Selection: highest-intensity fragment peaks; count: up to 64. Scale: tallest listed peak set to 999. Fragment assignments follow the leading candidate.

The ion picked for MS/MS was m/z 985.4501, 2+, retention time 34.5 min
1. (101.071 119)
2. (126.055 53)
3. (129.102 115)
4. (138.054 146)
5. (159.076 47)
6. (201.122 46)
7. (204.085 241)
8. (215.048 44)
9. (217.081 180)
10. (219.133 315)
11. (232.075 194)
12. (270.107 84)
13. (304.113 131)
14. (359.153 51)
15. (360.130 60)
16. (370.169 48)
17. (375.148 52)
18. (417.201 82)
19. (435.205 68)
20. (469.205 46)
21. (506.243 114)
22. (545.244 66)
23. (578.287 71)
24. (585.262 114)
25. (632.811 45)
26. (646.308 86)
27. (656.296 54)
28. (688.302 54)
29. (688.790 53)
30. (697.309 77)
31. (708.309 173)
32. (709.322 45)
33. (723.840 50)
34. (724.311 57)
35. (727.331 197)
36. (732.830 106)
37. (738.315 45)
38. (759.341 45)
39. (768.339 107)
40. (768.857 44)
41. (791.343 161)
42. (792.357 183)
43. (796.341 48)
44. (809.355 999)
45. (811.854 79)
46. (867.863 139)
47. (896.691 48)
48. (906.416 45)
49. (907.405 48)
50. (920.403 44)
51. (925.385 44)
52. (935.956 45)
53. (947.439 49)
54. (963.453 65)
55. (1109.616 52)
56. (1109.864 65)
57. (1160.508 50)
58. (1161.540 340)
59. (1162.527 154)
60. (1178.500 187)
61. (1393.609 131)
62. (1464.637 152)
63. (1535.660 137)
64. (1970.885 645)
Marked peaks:
m/z 219.133: y2
m/z 435.205: y4
m/z 506.243: y5
m/z 792.357: y9
m/z 1161.540: y13
m/z 232.075: b2
m/z 360.130: b3
m/z 545.244: b5
m/z 708.309: b6
m/z 809.355: b7
m/z 906.416: b8
m/z 1178.500: b11
m/z 1393.609: b14
m/z 697.309: b14^2
m/z 1464.637: b15
m/z 732.830: b15^2
m/z 1535.660: b16
m/z 768.339: b16^2
m/z 811.854: b17^2
m/z 201.122: y2-H2O
m/z 417.201: y4-H2O
m/z 768.857: y16-NH3^2
m/z 791.343: b7-H2O
m/z 1160.508: b11-H2O
m/z 688.302: b14-H2O^2
m/z 688.790: b14-NH3^2
m/z 724.311: b15-NH3^2
m/z 759.341: b16-H2O^2
m/z 867.863: b18-NH3^2
m/z 159.076: internal AS
m/z 217.081: internal SE
m/z 304.113: internal SES
m/z 359.153: internal AASE
m/z 370.169: internal PSGQ
m/z 375.148: internal ASES
m/z 101.071: immonium Q
Candidates, best first:
1. AC(+57.02)QGKYTPSGQSGAAASESL 99%
Modified residues: carbamidomethylation on C2
Chemical formula: C80H128N24O32S
Theoretical neutral mass: 1968.8847 Da
Precursor error: +0.5 ppm
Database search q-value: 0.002
Organism: Mus musculus
Observed mass: 1968.886 Da

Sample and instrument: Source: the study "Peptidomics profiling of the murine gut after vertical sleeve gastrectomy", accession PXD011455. Source organism: Mus musculus. The sample: extract: 80% acetonitrile supernatant, HLB solid phase extraction, reduced and alkylated peptides. The samples were not digested with a protease. Spectra from Q Exactive.